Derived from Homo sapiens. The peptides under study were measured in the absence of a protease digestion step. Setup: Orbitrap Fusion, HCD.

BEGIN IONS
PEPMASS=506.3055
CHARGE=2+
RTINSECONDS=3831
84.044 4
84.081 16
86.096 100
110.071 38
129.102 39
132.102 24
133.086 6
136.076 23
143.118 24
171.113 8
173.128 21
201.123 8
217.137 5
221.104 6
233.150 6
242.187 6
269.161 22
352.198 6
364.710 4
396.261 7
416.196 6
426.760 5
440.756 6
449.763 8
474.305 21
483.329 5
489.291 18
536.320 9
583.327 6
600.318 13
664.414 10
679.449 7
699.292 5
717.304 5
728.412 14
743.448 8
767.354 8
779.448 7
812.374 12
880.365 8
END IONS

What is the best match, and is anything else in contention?
* GLIKAIM[Oxidation]HL - firm

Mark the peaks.
84.081,immonium K-17
86.096,immonium L/I
110.071,immonium H
132.102,y1
143.118,a2
171.113,b2
242.187,int(IK)
269.161,y2
352.198,y3-64
364.710,y6^2
416.196,y3
440.756,b8^2
474.305,precursor-64^2
483.329,b5
536.320,y5-64
600.318,y5
664.414,y6-64
679.449,b7-64
728.412,y6
743.448,b7

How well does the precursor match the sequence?
Theoretical m/z = 506.3046, thus error = +1.8 ppm.

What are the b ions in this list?
b2, b5, b7 and b8.